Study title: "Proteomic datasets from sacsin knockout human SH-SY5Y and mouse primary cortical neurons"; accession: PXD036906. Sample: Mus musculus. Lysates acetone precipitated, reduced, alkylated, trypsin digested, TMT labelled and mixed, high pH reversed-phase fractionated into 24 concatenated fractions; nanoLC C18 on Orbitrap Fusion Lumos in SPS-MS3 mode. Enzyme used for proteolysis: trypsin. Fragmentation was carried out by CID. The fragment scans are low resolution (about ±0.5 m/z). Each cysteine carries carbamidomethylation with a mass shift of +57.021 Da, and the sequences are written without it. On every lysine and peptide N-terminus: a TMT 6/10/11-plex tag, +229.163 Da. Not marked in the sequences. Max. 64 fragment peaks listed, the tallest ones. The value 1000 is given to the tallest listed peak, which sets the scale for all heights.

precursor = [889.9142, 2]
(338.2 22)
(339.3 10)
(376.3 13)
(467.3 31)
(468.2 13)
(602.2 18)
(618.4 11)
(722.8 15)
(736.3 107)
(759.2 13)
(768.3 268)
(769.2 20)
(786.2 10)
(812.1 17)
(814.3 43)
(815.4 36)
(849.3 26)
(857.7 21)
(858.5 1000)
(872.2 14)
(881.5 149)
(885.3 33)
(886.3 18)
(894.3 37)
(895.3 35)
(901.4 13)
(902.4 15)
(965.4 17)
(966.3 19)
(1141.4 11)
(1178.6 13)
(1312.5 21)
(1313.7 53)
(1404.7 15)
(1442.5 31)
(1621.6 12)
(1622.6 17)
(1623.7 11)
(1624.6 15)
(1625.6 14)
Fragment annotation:
y2 +YR	338.2
y3 +E	467.3
y7	885.3
b6	894.3
b10	1312.5
y6-H2O	768.3
y3 13C	468.2
y6-H2O 13C	769.2
y7 13C	886.3
Top hit: SYQNGDVFGDEYR (90%)
Molecular formula: C75[13C]4H112N19[15N]O27 | Precursor mass error: +1.6 ppm | Intensity explained: 20% | Bonds covered: 3 of 12